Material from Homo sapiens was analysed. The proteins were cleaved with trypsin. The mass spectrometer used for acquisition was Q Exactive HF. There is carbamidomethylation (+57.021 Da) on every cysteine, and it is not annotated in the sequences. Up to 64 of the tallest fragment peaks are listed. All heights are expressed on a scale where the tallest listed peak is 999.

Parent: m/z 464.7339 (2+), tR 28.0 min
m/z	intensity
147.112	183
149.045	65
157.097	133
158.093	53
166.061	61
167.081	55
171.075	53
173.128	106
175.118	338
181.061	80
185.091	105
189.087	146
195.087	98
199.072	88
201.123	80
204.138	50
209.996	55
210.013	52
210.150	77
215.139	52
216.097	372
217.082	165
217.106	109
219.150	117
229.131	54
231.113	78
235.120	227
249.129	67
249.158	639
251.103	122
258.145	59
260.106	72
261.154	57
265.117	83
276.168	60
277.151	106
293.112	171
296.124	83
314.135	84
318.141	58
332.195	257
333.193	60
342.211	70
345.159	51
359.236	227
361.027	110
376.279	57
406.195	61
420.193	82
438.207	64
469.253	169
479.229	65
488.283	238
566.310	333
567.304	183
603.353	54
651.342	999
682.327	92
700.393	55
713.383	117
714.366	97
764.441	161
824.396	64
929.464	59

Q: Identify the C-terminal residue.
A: Lysine [K].

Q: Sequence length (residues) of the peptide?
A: 8 residues long.

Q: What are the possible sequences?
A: SQFPHGQK - near certain, 99%

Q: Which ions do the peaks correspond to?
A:
216.10  b2+
566.31  y5+
332.20  y3+
147.11  y1+
469.25  y4+
713.38  y6+
199.07  b2-NH3+
824.40  y7-NH3+
258.15  y2-NH3+
345.16  b3-H2O+

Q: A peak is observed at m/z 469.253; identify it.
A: m/z: 469.253 | Ion: y4+ | Description: the last 4 residues (HGQK), charge 1+